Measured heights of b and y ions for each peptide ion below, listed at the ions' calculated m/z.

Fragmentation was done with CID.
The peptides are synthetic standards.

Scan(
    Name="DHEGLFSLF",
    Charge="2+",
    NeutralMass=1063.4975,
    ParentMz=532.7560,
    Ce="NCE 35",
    mz=np.array([166.086, 279.170, 366.202, 393.674, 450.217, 513.271, 552.241, 699.310, 786.342, 812.419, 899.426]),
    intensity=np.array([27.0, 12.0, 9.0, 3.0, 47.0, 12.0, 15.0, 26.0, 28.0, 1.0, 100.0]),
    ann=["y1", "y2", "y3", "b7^2+", "b8^2+", "y4", "b5", "b6", "b7", "y7", "b8"]
)

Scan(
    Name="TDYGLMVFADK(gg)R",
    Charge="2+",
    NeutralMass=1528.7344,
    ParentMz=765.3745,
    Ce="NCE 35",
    mz=np.array([380.145, 417.257, 437.167, 490.753, 532.284, 547.295, 550.251, 575.805, 603.321, 657.337, 678.319, 681.291, 714.851, 750.389, 780.360, 849.458, 927.428, 980.498, 998.465, 1093.582, 1113.492, 1150.604, 1313.667, 1355.630]),
    intensity=np.array([2.0, 54.0, 6.0, 2.0, 34.0, 2.0, 17.0, 3.0, 40.0, 31.0, 1.0, 21.0, 2.0, 100.0, 19.0, 66.0, 13.0, 70.0, 9.0, 6.0, 16.0, 12.0, 1.0, 4.0]),
    ann=["b3", "y2", "b4", "y7^2+", "y3", "y8^2+", "b5", "y9^2+", "y4", "y10^2+", "b11^2+", "b6", "y11^2+", "y5", "b7", "y6", "b8", "y7", "b9", "y8", "b10", "y9", "y10", "b11"]
)

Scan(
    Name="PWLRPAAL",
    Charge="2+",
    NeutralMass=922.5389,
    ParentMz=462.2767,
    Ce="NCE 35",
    mz=np.array([132.102, 203.139, 284.139, 361.211, 371.229, 397.223, 413.750, 527.330, 553.325, 640.414, 650.377, 721.414, 792.452, 826.493]),
    intensity=np.array([1.0, 4.0, 43.0, 7.0, 12.0, 49.0, 2.0, 18.0, 17.0, 100.0, 1.0, 6.0, 16.0, 21.0]),
    ann=["y1", "y2", "b2", "b6^2+", "y4", "b3", "y7^2+", "y5", "b4", "y6", "b5", "b6", "b7", "y7"]
)

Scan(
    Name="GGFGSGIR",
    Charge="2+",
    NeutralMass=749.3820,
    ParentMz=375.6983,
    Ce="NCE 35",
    mz=np.array([115.050, 175.119, 262.119, 288.203, 319.140, 345.224, 347.188, 406.172, 432.257, 463.194, 489.278, 576.278, 636.346]),
    intensity=np.array([1.0, 6.0, 21.0, 3.0, 100.0, 23.0, 2.0, 11.0, 26.0, 1.0, 78.0, 3.0, 6.0]),
    ann=["b2", "y1", "b3", "y2", "b4", "y3", "y7^2+", "b5", "y4", "b6", "y5", "b7", "y6"]
)